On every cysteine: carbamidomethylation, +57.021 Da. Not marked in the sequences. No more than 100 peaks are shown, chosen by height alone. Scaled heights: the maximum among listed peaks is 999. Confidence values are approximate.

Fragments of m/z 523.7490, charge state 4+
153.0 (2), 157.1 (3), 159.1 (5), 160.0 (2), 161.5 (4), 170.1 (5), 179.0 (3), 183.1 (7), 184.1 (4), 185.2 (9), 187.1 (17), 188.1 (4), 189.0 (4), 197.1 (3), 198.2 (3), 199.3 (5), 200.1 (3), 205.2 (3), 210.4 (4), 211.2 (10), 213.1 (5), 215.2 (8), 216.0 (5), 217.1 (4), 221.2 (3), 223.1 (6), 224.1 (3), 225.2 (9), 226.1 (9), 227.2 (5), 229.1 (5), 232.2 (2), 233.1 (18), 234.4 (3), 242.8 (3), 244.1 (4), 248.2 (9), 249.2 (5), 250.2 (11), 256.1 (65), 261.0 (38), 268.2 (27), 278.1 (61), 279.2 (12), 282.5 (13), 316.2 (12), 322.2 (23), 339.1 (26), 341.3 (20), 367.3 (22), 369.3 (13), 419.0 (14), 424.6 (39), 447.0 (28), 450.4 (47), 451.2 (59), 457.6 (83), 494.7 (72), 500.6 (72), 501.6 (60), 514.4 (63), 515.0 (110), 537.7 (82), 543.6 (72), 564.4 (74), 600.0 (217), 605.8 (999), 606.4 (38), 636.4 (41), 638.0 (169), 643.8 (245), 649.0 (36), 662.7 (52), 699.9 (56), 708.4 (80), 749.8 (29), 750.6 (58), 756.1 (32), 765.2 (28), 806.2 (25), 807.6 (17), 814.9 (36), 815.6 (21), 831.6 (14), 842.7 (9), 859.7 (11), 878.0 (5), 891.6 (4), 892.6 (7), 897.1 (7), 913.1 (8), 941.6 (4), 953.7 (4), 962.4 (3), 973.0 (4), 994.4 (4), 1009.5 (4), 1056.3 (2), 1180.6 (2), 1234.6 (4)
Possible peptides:
#1 YNWEEVHQEAEILEHR[Label:13C(6)15N(4)] | very strong
Modified residues: a heavy SILAC label on R16
Chemical formula: C86[13C]6H132N22[15N]4O30
Precursor mass error: -0.8 ppm
Share of listed intensity explained: 56%
Bond coverage: 9 of 15
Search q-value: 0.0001
Source protein: Manganese transport regulator (feoA, A0A0H3K6K5)
Protein positions: 90-105
Taxon: Staphylococcus aureus
Precursor neutral mass: 2090.967 Da
Fragment ions:
mz,ion
261.0,b2-NH3
278.1,b2
322.2,y2
451.2,y3
457.6,y11³⁺
537.7,y13-H2O³⁺
564.4,y4
605.8,y14³⁺
636.4,y10²⁺
638.0,y15-H2O³⁺ or y15-NH3³⁺
643.8,b10²⁺ or y15³⁺
708.4,b11²⁺
750.6,y12²⁺
765.2,b12²⁺
814.9,y13²⁺

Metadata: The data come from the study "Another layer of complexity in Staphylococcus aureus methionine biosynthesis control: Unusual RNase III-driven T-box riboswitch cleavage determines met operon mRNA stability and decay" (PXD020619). The sample under study is from Staphylococcus aureus subsp. aureus str. Newman. Conditions of this sample: strain: Newman; material: cells; medium: chemically defined medium without methionine; treatment: methionine addition after methionine deprivation; dose: 10 mM methionine. Digestion of the proteins employed trypsin. Fragments were measured at unit resolution, so match them within 0.5 m/z.